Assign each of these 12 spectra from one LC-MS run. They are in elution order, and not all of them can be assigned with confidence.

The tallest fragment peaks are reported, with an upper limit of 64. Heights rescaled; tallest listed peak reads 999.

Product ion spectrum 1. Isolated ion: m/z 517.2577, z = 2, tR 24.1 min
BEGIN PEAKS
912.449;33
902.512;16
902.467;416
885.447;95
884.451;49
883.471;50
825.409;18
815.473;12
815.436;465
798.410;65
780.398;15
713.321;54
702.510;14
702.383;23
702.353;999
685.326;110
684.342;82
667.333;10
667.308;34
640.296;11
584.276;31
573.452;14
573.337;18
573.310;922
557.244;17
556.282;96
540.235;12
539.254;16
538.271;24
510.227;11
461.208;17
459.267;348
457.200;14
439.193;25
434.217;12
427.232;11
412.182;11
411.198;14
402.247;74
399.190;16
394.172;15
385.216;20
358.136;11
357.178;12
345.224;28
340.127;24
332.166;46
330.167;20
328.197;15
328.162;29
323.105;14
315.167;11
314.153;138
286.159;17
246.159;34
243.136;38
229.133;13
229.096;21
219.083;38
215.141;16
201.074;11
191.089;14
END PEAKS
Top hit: M[Oxidation]ALENGGVGR[Methyl]
Reliability: 0.90
Could also be: none in contention
Formula: C41H72N14O15S; Share of listed intensity explained: 75%; Backbone bonds with an ion: 7 of 9; Measured neutral mass: 1032.501 Da
Marked peaks: 702.35 [y7] | 573.31 [y6] | 815.44 [y8] | 459.27 [y5] | 314.15 [b3-H2O] | 685.33 [y7-NH3] | 556.28 [y6-NH3] | 684.34 [y7-H2O] | 402.25 [y4] | 798.41 [y8-NH3] | 332.17 [b3] | 219.08 [b2] | 243.14 [internal LE] | 246.16 [y2] | 328.16 [internal NGGV] | 345.22 [y3] | 385.22 [y4-NH3] | 461.21 [b4] | 557.24 [b5-H2O] | 215.14 [internal LE-CO] | 328.20 [y3-NH3] | 229.13 [y2-NH3] | 357.18 [internal LEN] | 358.14 [internal ENGG]

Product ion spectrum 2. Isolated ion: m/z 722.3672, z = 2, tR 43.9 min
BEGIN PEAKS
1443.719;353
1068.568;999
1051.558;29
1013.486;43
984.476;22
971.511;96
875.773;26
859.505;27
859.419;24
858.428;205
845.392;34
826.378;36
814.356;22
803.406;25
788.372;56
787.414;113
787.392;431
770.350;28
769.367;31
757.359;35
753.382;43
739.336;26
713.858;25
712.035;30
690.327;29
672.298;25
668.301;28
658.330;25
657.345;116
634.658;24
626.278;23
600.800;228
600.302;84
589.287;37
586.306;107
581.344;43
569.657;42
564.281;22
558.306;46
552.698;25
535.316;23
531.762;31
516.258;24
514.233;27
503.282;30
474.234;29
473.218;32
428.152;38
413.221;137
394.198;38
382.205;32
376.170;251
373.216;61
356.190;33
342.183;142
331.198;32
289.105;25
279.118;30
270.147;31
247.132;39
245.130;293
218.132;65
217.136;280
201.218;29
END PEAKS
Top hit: PFMPIAPTSEPTR
Reliability: 0.99
Could also be: none in contention
Formula: C65H102N16O19S; Share of listed intensity explained: 71%; Backbone bonds with an ion: 7 of 12; Measured neutral mass: 1442.720 Da
Marked peaks: 1068.57 [y10] | 787.39 [y7] | 1443.72 [precursor] | 245.13 [b2] | 217.14 [a2] | 376.17 [b3] | 858.43 [y8] | 342.18 [internal MPI] | 413.22 [internal MPIA] | 657.35 [b6] | 586.31 [b5] | 971.51 [y9] | 600.30 [y11++] | 373.22 [y3] | 558.31 [a5] | 394.20 [y7++] | 589.29 [y5] | 356.19 [y3-NH3] | 473.22 [b4] | 279.12 [internal FM] | 1051.56 [y10-NH3] | 713.86 [precursor-NH3++]

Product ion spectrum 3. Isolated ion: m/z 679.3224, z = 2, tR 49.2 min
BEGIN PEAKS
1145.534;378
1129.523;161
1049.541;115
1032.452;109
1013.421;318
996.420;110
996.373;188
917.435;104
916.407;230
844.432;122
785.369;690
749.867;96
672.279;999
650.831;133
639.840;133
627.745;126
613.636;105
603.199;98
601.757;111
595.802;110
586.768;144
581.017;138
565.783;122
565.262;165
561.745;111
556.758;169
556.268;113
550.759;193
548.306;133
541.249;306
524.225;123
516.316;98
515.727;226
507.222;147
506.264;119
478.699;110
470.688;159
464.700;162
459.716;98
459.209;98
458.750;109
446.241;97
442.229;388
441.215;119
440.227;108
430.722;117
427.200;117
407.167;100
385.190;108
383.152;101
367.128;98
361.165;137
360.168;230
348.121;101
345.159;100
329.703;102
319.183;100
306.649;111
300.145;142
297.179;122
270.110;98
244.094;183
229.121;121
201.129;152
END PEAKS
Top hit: unidentified
Measured neutral mass: 1356.630 Da

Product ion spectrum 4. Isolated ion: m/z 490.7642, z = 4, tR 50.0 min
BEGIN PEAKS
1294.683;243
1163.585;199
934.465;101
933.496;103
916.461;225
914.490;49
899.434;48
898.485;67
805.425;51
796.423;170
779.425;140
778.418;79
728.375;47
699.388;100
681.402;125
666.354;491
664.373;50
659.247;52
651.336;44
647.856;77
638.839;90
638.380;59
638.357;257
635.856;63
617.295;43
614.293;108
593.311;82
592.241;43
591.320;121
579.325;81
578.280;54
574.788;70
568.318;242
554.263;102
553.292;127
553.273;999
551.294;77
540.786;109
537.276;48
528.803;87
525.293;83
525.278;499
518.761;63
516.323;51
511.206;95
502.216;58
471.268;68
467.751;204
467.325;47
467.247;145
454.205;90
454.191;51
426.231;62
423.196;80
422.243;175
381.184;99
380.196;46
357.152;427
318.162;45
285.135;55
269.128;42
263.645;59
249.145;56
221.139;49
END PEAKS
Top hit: [Formyl]-GDRPVILTFHDIGLNHK
Reliability: 0.85
Could also be: none in contention
Formula: C88H138N26O25; Share of listed intensity explained: 62%; Backbone bonds with an ion: 9 of 16; Measured neutral mass: 1959.028 Da
Marked peaks: 553.27 [b5] | 525.28 [a5] | 666.35 [b6] | 357.15 [b3] | 638.36 [a6] | 1294.68 [y11] | 568.32 [y5] | 916.46 [y8-NH3] | 1163.59 [y10-H2O] | 796.42 [y7] | 467.25 [y8++] | 681.40 [y6] | 540.79 [y9++] | 933.50 [y8] | 381.18 [y3-NH3] | 454.21 [b4] | 638.84 [y11-H2O++] | 423.20 [internal HDIG] | 778.42 [y7-H2O] | 647.86 [y11++] | 551.29 [y5-NH3] | 285.14 [internal FH] | 664.37 [y6-NH3]

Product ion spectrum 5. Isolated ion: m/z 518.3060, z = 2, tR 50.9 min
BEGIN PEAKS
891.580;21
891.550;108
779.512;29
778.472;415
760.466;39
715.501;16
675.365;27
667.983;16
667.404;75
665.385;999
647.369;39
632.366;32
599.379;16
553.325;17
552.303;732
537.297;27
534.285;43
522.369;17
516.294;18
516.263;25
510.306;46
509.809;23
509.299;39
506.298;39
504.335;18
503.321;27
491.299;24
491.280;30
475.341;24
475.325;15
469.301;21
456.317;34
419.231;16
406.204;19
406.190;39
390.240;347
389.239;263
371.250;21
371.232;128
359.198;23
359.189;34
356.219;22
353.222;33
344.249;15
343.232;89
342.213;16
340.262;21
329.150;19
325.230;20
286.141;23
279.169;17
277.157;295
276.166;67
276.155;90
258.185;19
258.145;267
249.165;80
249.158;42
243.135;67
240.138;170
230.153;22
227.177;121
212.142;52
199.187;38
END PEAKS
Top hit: unidentified
Measured neutral mass: 1034.597 Da

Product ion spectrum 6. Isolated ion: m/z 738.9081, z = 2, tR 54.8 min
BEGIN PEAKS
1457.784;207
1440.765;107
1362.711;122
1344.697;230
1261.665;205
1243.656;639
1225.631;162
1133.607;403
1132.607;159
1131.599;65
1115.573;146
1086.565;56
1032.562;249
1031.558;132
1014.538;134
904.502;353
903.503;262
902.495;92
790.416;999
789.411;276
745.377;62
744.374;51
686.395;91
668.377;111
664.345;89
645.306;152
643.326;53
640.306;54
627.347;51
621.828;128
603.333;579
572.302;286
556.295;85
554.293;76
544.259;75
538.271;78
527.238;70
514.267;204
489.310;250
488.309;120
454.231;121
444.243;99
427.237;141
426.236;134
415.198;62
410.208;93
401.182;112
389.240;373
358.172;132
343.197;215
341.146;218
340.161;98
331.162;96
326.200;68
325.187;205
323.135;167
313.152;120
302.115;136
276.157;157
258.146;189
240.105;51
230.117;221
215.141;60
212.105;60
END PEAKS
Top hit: LTQTKIWDTIEK at M+1
Reliability: 0.99
Could also be: none in contention
Formula: C67H110N16O21; Share of listed intensity explained: 31%; Backbone bonds with an ion: 6 of 11; Measured neutral mass: 1475.802 Da (M+1 peak)
Marked peaks: 1243.66 [y10-H2O] | 1133.61 [y9] | 389.24 [y3] | 1032.56 [y8] | 1344.70 [y11-H2O] | 343.20 [b3] | 325.19 [b3-H2O] | 1261.67 [y10] | 258.15 [y2-H2O] | 276.16 [y2] | 426.24 [b4-H2O] | 1362.71 [y11] | 444.24 [b4] | 331.16 [internal TQT] | 415.20 [internal IWD] | 215.14 [b2]

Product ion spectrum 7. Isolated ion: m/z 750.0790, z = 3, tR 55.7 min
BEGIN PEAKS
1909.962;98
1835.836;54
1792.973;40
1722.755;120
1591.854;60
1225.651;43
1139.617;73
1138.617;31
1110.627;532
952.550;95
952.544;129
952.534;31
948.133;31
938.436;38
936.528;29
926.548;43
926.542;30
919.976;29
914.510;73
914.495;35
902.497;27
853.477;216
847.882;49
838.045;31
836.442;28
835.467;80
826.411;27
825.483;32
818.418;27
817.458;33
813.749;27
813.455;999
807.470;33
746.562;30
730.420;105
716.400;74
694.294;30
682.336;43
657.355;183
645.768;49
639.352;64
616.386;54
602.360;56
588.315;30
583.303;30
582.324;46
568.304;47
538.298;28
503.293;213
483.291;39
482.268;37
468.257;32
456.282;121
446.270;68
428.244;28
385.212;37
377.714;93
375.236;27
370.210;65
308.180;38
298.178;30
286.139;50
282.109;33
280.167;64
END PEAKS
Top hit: no peptide assigned
Measured neutral mass: 2247.215 Da

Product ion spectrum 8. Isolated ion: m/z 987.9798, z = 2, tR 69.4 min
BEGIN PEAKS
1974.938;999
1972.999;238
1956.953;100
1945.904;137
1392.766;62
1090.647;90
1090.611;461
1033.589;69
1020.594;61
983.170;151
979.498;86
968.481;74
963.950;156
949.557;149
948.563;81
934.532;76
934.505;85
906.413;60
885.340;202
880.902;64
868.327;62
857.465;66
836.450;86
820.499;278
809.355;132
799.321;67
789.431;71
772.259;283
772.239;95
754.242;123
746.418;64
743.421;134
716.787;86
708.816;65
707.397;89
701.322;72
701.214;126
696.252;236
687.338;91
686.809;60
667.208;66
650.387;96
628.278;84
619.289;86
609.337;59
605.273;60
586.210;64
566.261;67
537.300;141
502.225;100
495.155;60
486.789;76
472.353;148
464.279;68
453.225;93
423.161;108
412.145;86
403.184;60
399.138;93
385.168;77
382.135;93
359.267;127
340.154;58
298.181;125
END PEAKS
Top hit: AGD[Dehydrated]ADGDGMLGLDEFAVLVK
Reliability: 0.15
Could also be: AGDAD[Dehydrated]GDGMLGLDEFAVLVK, 0.15; AGDADGD[Dehydrated]GMLGLDEFAVLVK, 0.05
The peaks do not settle the modification site.
Measured neutral mass: 1973.945 Da
Marked peaks, taking the likeliest candidate: 1974.94 [precursor] | 1090.61 [y10] | 772.26 [b9] | 885.34 [b10] | 537.30 [y10-NH3++] | 359.27 [y3] | 754.24 [b9-H2O] | 412.15 [b5] | 1033.59 [y9]

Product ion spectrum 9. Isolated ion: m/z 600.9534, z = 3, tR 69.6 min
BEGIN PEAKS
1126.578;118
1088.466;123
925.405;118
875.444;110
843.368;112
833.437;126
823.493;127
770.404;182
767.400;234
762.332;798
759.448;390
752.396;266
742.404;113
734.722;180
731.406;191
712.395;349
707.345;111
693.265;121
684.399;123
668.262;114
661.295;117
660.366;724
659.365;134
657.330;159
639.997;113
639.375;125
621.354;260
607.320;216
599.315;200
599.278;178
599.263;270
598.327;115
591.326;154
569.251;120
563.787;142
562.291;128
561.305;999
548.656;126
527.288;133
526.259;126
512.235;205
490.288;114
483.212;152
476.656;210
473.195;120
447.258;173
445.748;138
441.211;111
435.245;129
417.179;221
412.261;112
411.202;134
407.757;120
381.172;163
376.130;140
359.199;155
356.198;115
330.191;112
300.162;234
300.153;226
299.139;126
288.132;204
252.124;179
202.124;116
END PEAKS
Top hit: GLEWIIYYYSDSYK at M+1
Reliability: 0.99
Could also be: none in contention
Formula: C88H118N16O25; Share of listed intensity explained: 19%; Backbone bonds with an ion: 7 of 13; Measured neutral mass: 1799.838 Da (M+1 peak)
Marked peaks: 762.33 [y6] | 712.40 [b6] | 599.26 [y5] | 300.15 [b3] | 512.24 [y4] | 599.32 [b5] | 1088.47 [y8] | 925.41 [y7]

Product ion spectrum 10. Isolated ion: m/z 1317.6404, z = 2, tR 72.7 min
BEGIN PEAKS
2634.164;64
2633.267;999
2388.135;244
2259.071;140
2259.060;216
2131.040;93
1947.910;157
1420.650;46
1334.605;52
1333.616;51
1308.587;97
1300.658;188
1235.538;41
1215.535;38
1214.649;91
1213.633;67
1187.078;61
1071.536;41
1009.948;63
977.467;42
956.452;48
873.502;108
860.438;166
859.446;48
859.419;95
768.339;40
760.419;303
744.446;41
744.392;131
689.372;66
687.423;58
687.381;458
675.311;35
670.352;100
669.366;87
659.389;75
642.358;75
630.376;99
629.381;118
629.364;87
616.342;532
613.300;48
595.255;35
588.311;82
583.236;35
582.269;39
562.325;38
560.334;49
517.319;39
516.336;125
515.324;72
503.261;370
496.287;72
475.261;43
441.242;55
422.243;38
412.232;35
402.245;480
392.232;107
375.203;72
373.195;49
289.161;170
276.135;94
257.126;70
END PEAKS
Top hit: VFQQLAGDDMEVSPTE[Methyl]LMNILNR
Reliability: 0.85
Could also be: none in contention
Formula: C113H184N30O38S2; Share of listed intensity explained: 52%; Backbone bonds with an ion: 15 of 22; Measured neutral mass: 2633.266 Da
Marked peaks: 616.34 [b5] | 402.25 [y3] | 687.38 [b6] | 503.26 [b4] | 760.42 [y6] | 2388.14 [y21] | 289.16 [y2] | 1947.91 [y17] | 744.39 [b7] | 629.38 [y5] | 873.50 [y7] | 670.35 [b6-NH3] | 859.42 [b8] | 276.14 [internal FQ] | 1214.65 [y10] | 669.37 [b6-H2O] | 659.39 [a6] | 375.20 [b3] | 515.32 [y4] | 257.13 [internal QQ] | 441.24 [internal QQLA] | 1333.62 [b12] | 956.45 [b9-H2O] | 1420.65 [b13]

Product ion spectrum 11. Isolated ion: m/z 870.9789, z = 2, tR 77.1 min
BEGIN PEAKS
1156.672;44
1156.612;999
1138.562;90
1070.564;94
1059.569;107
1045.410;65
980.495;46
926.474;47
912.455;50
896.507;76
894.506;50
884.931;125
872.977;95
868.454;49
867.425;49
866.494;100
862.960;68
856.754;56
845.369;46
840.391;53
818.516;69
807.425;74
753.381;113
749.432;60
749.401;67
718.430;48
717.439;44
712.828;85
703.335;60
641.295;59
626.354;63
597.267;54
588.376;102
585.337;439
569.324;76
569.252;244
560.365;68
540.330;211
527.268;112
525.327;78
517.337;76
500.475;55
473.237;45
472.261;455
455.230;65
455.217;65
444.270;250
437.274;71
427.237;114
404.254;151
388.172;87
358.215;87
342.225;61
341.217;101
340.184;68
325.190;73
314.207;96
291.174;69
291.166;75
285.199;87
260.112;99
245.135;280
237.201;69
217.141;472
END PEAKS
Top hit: unknown
Measured neutral mass: 1739.943 Da

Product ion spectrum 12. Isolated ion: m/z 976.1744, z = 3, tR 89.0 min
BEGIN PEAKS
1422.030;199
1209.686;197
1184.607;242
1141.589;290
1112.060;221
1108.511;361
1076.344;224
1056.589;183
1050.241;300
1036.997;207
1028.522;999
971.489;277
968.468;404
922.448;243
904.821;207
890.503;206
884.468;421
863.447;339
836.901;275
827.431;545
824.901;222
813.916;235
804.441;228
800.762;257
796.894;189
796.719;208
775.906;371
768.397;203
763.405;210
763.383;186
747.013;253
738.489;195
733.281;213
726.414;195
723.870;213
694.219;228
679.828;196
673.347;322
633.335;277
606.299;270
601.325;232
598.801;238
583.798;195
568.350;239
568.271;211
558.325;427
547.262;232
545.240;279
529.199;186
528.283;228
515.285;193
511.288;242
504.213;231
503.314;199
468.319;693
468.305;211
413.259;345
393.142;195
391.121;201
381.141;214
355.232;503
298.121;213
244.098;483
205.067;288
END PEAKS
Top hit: IQLINNMLDKVNEM[Oxidation]IIGGGMAFTFLK
Reliability: 0.80
Could also be: none in contention
Measured neutral mass: 2925.501 Da
Marked peaks: 1028.52 [y10] | 468.32 [b4] | 827.43 [b7] | 355.23 [b3] | 884.47 [b15-H2O++] | 863.45 [y16-H2O++] | 1141.59 [y11] | 633.34 [b11-NH3++] | 971.49 [y9] | 813.92 [y15-H2O++] | 504.21 [internal NEM[Oxidation]I] | 763.41 [b13++] | 726.41 [y6]

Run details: Digest: trypsin. Spectrometer: timsTOF Pro.